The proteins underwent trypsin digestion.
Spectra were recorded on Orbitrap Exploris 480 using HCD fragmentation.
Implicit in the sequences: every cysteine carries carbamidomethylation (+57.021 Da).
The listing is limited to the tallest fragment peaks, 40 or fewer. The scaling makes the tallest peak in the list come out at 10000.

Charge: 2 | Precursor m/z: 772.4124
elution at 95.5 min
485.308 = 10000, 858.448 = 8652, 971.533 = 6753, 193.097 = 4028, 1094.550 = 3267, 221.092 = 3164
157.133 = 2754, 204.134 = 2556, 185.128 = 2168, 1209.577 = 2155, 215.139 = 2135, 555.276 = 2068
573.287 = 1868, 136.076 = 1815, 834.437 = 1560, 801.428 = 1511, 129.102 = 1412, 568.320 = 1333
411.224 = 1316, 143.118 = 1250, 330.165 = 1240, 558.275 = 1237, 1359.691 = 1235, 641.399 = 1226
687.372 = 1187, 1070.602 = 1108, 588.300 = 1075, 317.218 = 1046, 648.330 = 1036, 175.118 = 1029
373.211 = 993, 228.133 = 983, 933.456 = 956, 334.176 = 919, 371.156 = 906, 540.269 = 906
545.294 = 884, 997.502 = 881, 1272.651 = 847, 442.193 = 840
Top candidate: ALSDSVIGCGVPALGK - confident
Formula: C66H114N18O22S
Monoisotopic mass: 1542.8076 Da
Matched intensity: 56%
Backbone bonds with an ion: 10 of 15
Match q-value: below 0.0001
Protein match: Inositol-1-monophosphatase (suhB, Q1MC17)
Stretches of unproven order: A1-L2, D4-S5, G10-V11, P12-A13, G15-K16
Fragment ions: 204.13 [y2], 317.22 [y3], 485.31 [y5], 641.40 [y7], 801.43 [y8], 858.45 [y9], 971.53 [y10], 1070.60 [y11], 1272.65 [y13], 1359.69 [y14], 185.13 [b2], 573.29 [b6], 129.10 [y1-H2O], 555.28 [b6-H2O], 157.13 [a2], 545.29 [a6]